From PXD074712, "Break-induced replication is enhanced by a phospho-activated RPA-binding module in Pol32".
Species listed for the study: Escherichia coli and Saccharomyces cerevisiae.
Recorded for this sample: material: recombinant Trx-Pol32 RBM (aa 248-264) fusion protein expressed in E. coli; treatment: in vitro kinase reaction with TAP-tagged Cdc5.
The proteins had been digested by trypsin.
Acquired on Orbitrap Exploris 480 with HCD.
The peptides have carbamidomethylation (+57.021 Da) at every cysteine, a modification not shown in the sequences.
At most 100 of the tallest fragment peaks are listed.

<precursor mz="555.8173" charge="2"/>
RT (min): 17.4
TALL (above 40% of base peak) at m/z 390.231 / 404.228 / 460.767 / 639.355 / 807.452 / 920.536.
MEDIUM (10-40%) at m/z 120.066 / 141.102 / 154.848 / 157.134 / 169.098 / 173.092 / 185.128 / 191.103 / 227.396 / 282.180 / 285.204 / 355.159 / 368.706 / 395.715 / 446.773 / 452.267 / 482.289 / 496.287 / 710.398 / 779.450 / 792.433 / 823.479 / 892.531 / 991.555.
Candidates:
#1 KRPEQPALAT: 0.99
PTMs: none; Calculated monoisotopic mass: 1109.6193 Da; Precursor mass error: +0.7 ppm; Explained intensity: 78%; Protein match: Ribonuclease E (rne, P21513); Residues: 522-531; Organism: Escherichia coli; Neutral mass: 1109.620 Da; Residues the ladder does not order: K1-R2, P3-Q5
Peak assignments: 120.066 -> y1 | 141.102 -> int. PA-28 | 157.134 -> int. AL-28 | 169.098 -> int. PA | 173.092 -> y2-18 | 185.128 -> int. AL | 191.103 -> y2 | 282.180 -> int. PAL | 285.204 -> b2 | 355.159 -> int. PEQ | 368.706 -> b6^2 | 395.715 -> b7-17^2 | 404.228 -> b7^2 | 460.767 -> b8^2 | 496.287 -> b9^2 | 639.355 -> b5 | 779.450 -> a7 | 807.452 -> b7 | 892.531 -> a8 | 920.536 -> b8 | 991.555 -> b9